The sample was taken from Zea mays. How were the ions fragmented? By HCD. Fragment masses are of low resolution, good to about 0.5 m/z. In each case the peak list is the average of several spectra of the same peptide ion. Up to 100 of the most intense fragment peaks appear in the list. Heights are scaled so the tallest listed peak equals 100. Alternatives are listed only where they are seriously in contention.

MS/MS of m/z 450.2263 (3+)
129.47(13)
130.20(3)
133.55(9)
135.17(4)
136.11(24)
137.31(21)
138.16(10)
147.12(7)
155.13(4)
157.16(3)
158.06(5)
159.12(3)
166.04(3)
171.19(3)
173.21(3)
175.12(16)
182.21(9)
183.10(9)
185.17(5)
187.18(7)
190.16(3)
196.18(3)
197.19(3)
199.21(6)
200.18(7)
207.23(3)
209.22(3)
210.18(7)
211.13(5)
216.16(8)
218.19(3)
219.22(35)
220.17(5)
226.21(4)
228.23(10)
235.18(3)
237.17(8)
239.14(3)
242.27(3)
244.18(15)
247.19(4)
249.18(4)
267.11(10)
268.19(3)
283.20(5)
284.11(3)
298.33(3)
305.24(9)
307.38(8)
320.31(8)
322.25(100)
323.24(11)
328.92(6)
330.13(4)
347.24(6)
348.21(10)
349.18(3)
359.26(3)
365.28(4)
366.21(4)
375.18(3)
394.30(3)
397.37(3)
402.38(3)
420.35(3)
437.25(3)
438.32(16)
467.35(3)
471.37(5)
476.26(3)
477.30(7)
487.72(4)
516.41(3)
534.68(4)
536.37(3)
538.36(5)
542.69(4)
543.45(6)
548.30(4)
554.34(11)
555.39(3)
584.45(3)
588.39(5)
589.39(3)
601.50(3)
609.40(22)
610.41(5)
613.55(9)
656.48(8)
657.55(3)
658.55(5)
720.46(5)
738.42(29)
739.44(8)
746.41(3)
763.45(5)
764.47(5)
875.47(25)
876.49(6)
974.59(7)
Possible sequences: {"FVQVHEATDFR": "99%"}
Modified residues: none
Calculated mass: 1347.6571 Da
Cleavages seen: 9 of 10
Annotated peaks:
  175.12 y1
  219.22 a2
  247.19 b2
  305.24 y5²⁺ or y2-NH3
  322.25 y2
  347.24 a3
  375.18 b3
  437.25 y3
  438.32 y7²⁺
  538.36 y4
  609.40 y5
  610.41 y5 iso1
  738.42 y6
  739.44 y6 iso1
  875.47 y7
  876.49 y7 iso1
  974.59 y8